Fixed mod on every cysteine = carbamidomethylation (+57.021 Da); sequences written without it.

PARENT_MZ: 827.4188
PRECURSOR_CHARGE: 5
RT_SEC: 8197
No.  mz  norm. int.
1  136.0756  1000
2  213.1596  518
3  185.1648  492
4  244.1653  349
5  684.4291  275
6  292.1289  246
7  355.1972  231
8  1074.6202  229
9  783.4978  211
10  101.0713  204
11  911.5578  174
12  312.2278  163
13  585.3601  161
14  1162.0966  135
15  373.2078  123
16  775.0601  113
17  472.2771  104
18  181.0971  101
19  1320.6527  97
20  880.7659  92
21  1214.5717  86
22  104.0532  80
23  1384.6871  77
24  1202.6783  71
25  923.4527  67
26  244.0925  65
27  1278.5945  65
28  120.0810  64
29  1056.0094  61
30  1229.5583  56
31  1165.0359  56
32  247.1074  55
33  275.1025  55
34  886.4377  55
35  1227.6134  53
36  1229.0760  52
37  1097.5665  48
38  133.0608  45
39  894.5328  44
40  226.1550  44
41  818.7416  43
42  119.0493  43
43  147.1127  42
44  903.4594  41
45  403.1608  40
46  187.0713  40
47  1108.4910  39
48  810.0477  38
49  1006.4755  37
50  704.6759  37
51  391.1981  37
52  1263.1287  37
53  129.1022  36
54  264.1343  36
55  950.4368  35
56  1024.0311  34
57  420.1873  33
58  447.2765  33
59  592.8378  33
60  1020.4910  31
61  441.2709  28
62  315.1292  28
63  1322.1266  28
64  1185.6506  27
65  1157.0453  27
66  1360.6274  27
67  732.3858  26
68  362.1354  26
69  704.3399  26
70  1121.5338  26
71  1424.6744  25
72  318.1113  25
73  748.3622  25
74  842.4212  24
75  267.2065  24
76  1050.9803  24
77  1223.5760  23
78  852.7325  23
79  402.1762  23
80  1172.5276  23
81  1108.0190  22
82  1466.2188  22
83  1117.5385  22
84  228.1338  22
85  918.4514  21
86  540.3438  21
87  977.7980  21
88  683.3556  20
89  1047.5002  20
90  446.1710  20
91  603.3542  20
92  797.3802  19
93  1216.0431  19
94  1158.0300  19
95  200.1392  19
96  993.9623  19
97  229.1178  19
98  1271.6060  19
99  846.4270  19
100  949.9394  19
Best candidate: VLVLDDTNHERERLDQLFEMADQYQYQVVLVEPK
Probability: 0.99
Mods: none; Elemental formula: C183H286N48O59S; Monoisotopic mass: 4132.0575 Da; Mass error: +0.0 ppm; Bond coverage: 21 of 33; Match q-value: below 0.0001; Protein: 2',3'-cyclic-nucleotide 3'-phosphodiesterase (Cnp, P16330); Measured neutral mass: 4132.058 Da
What each peak is:
Q immonium: 101.0713
M immonium: 104.0532
F immonium: 120.0810
y1-H2O: 129.1022
Y immonium: 136.0756
y1: 147.1127
a2: 185.1648
int AD: 187.0713
int QV-CO: 200.1392
b2: 213.1596
y2-H2O: 226.1550
int QV: 228.1338
int LD: 229.1178
int DQ: 244.0925
y2: 244.1653
int QY-CO: 264.1343
int QY: 292.1289
b3: 312.2278
int ADQ: 315.1292
int MAD: 318.1113
y3-H2O: 355.1972
y3: 373.2078
int YQV: 391.1981
int QYQ: 420.1873
int LVLD: 441.2709
int MADQ: 446.1710
y8-H2O²⁺: 447.2765
y4: 472.2771
b5: 540.3438
y5: 585.3601
y10-H2O²⁺: 592.8378
y6: 684.4291
b19³⁺: 775.0601
y7: 783.4978
b20³⁺: 818.7416
b21³⁺: 842.4212
b22³⁺: 880.7659
y8-NH3: 894.5328
b15²⁺: 903.4594
y8: 911.5578
b23³⁺: 923.4527
b24³⁺: 977.7980
b25³⁺: 1020.4910
b17²⁺: 1024.0311
y9: 1074.6202
b18²⁺: 1097.5665
b27³⁺: 1117.5385
b19²⁺: 1162.0966
y10-NH3: 1185.6506
y10: 1202.6783
b20²⁺: 1227.6134
b21²⁺: 1263.1287
b22²⁺: 1320.6527

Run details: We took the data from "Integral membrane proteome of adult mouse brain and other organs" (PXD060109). The sample was sourced from Mus musculus. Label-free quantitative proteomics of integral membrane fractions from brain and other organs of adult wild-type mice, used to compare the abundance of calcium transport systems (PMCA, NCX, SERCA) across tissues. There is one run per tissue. Recorded for this sample: genotype: wild type; material: forebrain; extract: integral membrane fraction (carbonate-extracted); time: adult. Cleaved with trypsin.